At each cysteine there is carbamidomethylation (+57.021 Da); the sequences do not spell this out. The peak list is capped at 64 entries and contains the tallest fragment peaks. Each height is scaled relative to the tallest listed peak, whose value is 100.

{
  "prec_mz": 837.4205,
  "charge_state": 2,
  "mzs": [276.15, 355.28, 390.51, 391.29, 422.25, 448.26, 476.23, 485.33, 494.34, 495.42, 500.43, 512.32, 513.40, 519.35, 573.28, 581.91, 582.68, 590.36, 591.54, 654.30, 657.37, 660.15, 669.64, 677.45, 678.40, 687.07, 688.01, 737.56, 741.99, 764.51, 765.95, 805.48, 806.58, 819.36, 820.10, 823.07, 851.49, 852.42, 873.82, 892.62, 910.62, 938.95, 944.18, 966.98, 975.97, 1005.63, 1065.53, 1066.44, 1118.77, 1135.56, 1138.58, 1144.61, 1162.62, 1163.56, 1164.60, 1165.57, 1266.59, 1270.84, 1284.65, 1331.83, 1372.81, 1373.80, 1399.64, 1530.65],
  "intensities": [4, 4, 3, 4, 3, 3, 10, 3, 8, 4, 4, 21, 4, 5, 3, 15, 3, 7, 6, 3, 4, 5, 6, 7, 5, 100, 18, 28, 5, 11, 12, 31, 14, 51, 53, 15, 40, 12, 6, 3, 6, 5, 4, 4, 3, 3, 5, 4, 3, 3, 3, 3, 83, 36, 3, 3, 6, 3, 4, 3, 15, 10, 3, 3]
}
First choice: [Delta:H(2)C(2)]-SSTPLPTISSSAENTR [80%]
Precursor neutral mass: 1672.826 Da
What each peak is:
687.07	y13++
1162.62	y11
851.49	y8
1163.56	y11 isotope
805.48	b8-H2O
737.56	y14++
512.32	b5
581.91	y11++
1372.81	y13
806.58	b8-H2O isotope
852.42	y8 isotope
764.51	y7
1373.80	y13 isotope
494.34	b5-H2O
590.36	y5
677.45	y6
910.62	b9
1065.53	y10
519.35	y4
513.40	b5 isotope
1284.65	b13
276.15	y2
1066.44	y10 isotope
495.42	b5-H2O isotope
892.62	b9-H2O
1144.61	y11-H2O

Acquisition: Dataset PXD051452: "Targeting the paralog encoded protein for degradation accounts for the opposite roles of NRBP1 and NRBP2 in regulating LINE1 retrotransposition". Sample from Homo sapiens. Conditions of this sample: strain: MCF-7; material: cells; extract: immunoprecipitate, in-gel trypsin digest. Protease: trypsin. Fragment masses are of low resolution, good to about 0.5 m/z.